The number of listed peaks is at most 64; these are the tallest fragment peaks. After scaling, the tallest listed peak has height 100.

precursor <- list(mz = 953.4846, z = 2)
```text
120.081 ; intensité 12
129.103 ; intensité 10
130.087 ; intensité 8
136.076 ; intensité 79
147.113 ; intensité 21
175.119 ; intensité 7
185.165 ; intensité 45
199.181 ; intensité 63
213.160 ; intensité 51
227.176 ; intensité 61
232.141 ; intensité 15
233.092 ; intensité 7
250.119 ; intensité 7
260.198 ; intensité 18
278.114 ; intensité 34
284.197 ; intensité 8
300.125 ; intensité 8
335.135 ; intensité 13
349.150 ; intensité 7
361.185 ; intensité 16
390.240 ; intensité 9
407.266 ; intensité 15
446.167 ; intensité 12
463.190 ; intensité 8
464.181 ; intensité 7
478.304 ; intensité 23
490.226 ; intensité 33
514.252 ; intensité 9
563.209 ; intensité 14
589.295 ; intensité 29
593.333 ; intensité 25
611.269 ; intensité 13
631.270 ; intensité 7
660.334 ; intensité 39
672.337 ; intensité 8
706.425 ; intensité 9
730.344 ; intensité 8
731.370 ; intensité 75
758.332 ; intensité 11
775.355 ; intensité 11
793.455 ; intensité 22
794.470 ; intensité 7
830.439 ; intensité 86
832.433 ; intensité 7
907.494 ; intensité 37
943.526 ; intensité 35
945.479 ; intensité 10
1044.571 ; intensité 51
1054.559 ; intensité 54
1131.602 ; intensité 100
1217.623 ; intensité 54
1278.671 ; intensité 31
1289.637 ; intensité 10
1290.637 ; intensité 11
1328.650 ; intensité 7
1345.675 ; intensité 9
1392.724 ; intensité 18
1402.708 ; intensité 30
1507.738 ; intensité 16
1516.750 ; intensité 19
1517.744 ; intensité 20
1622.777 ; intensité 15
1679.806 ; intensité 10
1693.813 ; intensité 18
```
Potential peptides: {"LLYNGQYFNSIDAFIK": "high"}
PTMs: none | Theoretical neutral mass: 1904.9672 Da | Precursor error: -6.6 ppm | Cleavages seen: 13 of 15 | Source protein: Amine oxidase (aoc2, A0A8M1N4I9) | Residues: 254-269 | Taxon: Danio rerio
Peaks accounted for: Imm-Y 136.076 | a(2) 199.181 | b(2) 227.176 | y(9) 1054.559 | y(10) 1217.623 | y(8) 907.494 | y(12) 1402.708 | y(5) 593.333 | y(4) 478.304 | y(7) 793.455 | y(1) 147.113 | y(13) M+1 1517.744 | y(13) 1516.750 | y(2) 260.198 | y(3) 407.266 | YNG internal 335.135 | Imm-F 120.081 | y(1)-H2O 129.103 | y(14) 1679.806 | b(3) 390.240 | y(11) 1345.675 | y(1)-NH3 130.087 | b(6)-NH3 672.337 | GQY internal 349.150 | y(11)-NH3 1328.650

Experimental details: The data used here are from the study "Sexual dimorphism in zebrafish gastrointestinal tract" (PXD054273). Taxonomy: Danio rerio. Sample conditions: material: gastrointestinal tract. Digest: trypsin. Fragmentation was carried out by HCD, with Q Exactive HF as the instrument.